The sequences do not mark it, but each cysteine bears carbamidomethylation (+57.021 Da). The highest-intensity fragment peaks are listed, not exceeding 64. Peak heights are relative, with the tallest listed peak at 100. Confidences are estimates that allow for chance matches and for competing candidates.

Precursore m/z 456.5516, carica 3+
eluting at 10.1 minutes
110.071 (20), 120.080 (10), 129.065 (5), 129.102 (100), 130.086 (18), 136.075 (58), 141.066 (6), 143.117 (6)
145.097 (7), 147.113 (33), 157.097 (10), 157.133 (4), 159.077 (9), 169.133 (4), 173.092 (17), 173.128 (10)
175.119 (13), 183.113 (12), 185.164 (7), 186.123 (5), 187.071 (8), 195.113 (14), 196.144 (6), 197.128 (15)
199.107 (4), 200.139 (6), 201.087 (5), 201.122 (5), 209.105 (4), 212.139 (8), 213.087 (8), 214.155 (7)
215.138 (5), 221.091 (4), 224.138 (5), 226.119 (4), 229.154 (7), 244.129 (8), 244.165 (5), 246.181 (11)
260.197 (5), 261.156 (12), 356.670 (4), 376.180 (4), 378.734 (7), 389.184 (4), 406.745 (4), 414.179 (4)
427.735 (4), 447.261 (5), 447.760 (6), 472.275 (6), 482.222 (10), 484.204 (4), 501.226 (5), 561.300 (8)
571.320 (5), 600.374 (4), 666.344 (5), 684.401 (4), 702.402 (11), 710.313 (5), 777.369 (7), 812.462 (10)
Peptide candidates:
#1 QLYGESEGKDNK - almost certain
Mods: none
Monoisotopic mass: 1366.6365 Da
Backbone bonds with an ion: 6 of 11
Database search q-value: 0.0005
Observed mass: 1366.633 Da
Order taken from the database: Q1-Y3, G4-E5, S6-E7, G8-K9
Fragment annotation: 129.102 is y1-18; 130.086 is y1-17; 136.075 is imm(Y); 147.113 is y1; 214.155 is a2; 224.138 is b2-18; 244.129 is y2-17; 261.156 is y2; 376.180 is y3; 389.184 is y7^2; 482.222 is y9^2; 561.300 is y5; 777.369 is y7

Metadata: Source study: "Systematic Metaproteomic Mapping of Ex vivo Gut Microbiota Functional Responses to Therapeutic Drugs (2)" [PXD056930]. The sample: organism: human gut metagenome; material: feces (ex vivo cultured gut microbiota). Digest: trypsin. Data were collected with HCD fragmentation on Orbitrap Exploris 480.